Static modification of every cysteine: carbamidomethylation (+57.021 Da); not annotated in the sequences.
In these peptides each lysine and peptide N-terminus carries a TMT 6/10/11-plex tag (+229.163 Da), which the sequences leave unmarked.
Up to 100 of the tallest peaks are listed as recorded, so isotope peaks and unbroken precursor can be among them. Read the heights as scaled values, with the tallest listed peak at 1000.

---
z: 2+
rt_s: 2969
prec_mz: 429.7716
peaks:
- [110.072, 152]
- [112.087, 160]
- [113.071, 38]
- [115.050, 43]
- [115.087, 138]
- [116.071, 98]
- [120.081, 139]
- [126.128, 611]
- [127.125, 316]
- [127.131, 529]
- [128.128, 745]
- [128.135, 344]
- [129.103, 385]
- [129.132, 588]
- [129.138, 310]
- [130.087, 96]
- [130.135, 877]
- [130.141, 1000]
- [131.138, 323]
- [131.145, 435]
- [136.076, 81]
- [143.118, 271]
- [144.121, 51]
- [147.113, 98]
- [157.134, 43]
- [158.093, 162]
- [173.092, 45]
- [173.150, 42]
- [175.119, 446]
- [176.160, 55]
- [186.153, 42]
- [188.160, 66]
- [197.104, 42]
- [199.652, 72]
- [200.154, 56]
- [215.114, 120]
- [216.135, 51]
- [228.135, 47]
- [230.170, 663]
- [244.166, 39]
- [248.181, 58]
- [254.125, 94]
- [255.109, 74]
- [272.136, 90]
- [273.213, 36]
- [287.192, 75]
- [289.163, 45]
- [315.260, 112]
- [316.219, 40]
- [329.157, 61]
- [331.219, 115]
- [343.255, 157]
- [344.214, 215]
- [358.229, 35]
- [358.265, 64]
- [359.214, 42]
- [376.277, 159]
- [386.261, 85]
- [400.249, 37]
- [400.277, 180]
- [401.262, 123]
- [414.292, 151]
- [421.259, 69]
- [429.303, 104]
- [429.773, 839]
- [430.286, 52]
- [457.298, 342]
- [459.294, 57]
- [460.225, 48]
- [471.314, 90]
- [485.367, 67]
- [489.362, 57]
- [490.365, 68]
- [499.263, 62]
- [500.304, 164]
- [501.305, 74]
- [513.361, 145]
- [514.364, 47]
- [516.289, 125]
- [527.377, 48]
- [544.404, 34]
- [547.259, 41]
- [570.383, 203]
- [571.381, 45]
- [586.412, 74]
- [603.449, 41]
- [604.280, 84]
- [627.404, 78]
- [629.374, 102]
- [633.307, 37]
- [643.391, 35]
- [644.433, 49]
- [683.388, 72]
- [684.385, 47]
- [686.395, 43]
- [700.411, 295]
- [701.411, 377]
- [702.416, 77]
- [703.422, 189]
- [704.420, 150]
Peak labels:
112.087,R-NH3 immonium
126.128,tag reporter
127.125,tag reporter
127.131,tag reporter
128.128,tag reporter
128.135,tag reporter
129.132,tag reporter
129.138,tag reporter
130.135,tag reporter
130.141,tag reporter
131.138,tag reporter
131.145,tag reporter
158.093,y(1)-NH3+
175.119,y(1)+
228.135,int VGA
230.170,intact tag
315.260,a(1)+
343.255,b(1)+
400.277,b(2)+
421.259,precursor-NH3++
429.773,precursor++
457.298,b(3)+
499.263,y(6)-NH3+
516.289,y(6)+
Proposed peptides: {"LGGVGAR": "90%"}
PTMs: only the fixed ones; Chemical formula: C34[13C]4H68N11[15N]O10; Precursor error: +0.1 ppm; Share of listed intensity explained: 58%; Cleavages seen: 4 of 6; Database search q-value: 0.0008; Taxon: Drosophila melanogaster

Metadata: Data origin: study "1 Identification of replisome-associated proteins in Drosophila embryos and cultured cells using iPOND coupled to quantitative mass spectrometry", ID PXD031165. Derived from Drosophila melanogaster. Conditions of this sample: extract: iPOND streptavidin pull-down of EdU-labelled nascent chromatin; multiplexed conditions: EdU pulse and thymidine chase replicates. Protein cleavage by trypsin. Fragmented by HCD.